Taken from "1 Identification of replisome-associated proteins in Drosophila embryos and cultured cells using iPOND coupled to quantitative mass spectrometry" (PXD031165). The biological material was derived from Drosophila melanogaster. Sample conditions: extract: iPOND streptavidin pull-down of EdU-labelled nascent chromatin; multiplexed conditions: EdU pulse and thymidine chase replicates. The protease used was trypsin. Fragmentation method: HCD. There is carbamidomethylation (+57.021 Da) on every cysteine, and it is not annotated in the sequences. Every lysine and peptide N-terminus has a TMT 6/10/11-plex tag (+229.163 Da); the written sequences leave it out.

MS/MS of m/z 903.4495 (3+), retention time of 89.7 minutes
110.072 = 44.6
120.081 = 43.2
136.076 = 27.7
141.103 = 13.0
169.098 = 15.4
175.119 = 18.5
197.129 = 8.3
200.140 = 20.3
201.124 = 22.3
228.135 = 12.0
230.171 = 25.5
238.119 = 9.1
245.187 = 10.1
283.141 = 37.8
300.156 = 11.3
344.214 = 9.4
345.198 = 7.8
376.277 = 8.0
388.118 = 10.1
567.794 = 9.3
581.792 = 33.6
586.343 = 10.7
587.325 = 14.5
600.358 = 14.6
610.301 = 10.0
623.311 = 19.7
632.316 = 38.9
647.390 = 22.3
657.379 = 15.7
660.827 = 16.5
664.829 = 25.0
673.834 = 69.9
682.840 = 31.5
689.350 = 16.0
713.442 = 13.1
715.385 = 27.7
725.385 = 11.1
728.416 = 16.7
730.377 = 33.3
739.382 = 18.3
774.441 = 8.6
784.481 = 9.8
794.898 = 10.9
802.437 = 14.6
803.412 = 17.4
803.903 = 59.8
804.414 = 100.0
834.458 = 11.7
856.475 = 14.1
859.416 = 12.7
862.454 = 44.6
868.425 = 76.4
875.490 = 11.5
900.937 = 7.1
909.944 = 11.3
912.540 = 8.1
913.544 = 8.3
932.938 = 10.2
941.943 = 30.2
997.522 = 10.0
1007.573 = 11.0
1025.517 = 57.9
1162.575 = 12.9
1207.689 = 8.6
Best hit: DIEQFYHTTIEEM(+15.99)PANIADLI (confidence 99%)
Monoisotopic mass: 2707.3254 Da | Precursor mass error: +0.5 ppm | Explained intensity: 64% | Cleavages seen: 13 of 20
Peaks accounted for: 868.425: b12++, 673.834: b9-H2O++, 803.903: b11++, 1025.517: b6, 110.072: imm. H, 862.454: b5, 120.081: imm. F, 632.316: b8++, 283.141: internal-PAN, 581.792: b7++, 730.377: b10-H2O++, 682.840: b9++, 941.943: b13++, 136.076: imm. Y, 715.385: b4, 230.171: cleaved tag, 200.140: internal-NI-CO, 623.311: b8-H2O++, 739.382: b10++, 169.098: internal-PA, 587.325: b3, 141.103: internal-PA-CO, 1162.575: b7, 859.416: b12-H2O++, 228.135: internal-NI, 834.458: a5, 300.156: internal-IAD, 794.898: b11-H2O++, 932.938: b13-H2O++, 245.187: y2, 997.522: a6, 345.198: b1